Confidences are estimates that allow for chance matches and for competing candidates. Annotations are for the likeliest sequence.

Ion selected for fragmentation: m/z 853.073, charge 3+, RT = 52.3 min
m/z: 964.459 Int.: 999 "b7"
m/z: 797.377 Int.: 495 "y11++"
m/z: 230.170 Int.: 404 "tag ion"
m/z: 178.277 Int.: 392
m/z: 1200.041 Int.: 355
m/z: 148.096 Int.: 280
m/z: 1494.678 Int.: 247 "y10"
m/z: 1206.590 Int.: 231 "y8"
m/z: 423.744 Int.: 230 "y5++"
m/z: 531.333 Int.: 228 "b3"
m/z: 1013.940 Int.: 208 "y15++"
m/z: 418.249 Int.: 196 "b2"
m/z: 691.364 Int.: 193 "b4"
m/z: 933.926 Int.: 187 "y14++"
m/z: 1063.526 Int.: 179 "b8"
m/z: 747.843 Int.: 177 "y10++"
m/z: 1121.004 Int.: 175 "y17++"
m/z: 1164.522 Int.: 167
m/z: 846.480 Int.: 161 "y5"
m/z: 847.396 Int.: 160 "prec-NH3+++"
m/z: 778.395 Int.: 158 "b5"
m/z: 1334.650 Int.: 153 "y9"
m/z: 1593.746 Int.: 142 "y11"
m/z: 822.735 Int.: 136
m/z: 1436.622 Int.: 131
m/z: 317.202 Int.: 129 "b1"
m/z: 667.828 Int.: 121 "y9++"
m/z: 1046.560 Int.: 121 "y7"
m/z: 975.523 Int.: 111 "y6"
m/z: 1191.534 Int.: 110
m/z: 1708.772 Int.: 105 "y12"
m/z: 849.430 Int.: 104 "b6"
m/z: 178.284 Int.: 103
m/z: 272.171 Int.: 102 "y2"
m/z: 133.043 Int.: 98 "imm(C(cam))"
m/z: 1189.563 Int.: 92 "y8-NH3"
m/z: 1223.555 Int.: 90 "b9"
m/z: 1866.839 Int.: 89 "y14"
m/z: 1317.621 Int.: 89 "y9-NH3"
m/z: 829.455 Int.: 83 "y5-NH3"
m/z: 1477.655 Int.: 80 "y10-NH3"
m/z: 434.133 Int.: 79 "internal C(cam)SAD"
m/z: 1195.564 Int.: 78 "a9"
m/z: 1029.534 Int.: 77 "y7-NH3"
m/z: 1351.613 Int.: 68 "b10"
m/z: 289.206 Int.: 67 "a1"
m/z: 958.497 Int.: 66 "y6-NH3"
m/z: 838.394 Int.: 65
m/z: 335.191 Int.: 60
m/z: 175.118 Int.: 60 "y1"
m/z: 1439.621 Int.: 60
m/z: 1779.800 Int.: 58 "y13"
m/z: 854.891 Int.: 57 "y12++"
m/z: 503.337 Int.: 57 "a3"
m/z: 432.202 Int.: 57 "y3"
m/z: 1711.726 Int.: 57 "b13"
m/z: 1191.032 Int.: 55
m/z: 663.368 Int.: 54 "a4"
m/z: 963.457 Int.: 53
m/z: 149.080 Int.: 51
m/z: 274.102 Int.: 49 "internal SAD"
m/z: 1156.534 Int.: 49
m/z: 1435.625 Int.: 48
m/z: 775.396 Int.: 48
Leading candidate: (tmt)-STLC(cam)SADVC(cam)QC(cam)AEGK(tmt)C(cam)PR
Confidence: firm, 99%
Chemical formula: C96[13C]8H175N29[15N]2O35S4; Theoretical neutral mass: 2556.1959 Da; Matched intensity: 77%; Bond coverage: 16 of 17; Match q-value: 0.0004; Neutral mass: 2556.197 Da; Order taken from the database: G14-K15

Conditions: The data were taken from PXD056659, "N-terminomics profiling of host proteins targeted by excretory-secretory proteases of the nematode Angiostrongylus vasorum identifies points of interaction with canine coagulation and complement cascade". Species listed for the study: Canis lupus familiaris and Angiostrongylus vasorum. Experimental condition: material: serum; health: healthy; tmt channels: Angiostrongylus vasorum ESP-treated and PBS control, 5 dogs each; extract: post-polymer N-terminal peptides (TAILS). The digesting enzyme was trypsin. Measured on Orbitrap Fusion Lumos (HCD).